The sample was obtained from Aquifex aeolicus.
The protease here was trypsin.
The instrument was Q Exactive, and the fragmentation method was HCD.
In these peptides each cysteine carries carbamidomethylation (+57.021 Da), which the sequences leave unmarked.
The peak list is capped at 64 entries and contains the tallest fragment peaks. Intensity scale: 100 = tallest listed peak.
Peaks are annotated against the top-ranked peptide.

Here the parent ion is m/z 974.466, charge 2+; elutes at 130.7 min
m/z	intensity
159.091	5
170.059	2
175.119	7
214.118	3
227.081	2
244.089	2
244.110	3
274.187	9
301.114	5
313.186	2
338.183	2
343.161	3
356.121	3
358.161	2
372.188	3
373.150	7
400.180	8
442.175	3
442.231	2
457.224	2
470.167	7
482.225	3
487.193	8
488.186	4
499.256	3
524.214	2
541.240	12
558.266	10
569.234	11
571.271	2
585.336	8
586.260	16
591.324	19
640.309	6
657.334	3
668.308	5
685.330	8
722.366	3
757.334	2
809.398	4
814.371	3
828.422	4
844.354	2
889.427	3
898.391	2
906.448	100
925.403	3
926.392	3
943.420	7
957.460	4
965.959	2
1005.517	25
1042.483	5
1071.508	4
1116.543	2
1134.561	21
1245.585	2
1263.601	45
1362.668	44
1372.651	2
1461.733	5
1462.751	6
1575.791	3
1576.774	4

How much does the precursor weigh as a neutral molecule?
M = (m/z − 1.00728) × 2 = 1946.917 Da.

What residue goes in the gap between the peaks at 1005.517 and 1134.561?
For a gap of 129.044, the match is glutamate (E), with residue mass 129.043.

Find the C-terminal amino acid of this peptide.
Arginine, i.e. R.

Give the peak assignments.
159.091 [Imm-W], 175.119 [y1], 214.118 [int NV], 244.110 [b2], 301.114 [int GEN], 313.186 [int NVV], 338.183 [y2], 343.161 [int ENV], 358.161 [int VEE], 373.150 [b3], 400.180 [int GENV], 442.231 [int ENVV], 470.167 [b4-NH3], 487.193 [b4], 558.266 [a5], 569.234 [b5-NH3], 586.260 [b5], 591.324 [y5], 657.334 [a6], 668.308 [b6-NH3], 685.330 [b6], 722.366 [y6], 809.398 [y7], 814.371 [b7], 889.427 [y8-NH3], 906.448 [y8], 925.403 [b8-H2O], 926.392 [b8-NH3], 943.420 [b8], 965.959 [parent-NH3++], 1005.517 [y9], 1042.483 [b9], 1116.543 [y10-H2O], 1134.561 [y10], 1245.585 [y11-H2O], 1263.601 [y11], 1362.668 [y12], 1461.733 [y13], 1575.791 [y14]

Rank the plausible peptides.
- WGENVVEEVPSMPGVYR - confident

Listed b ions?
b2, b3, b4, b5, b6, b7, b8 and b9.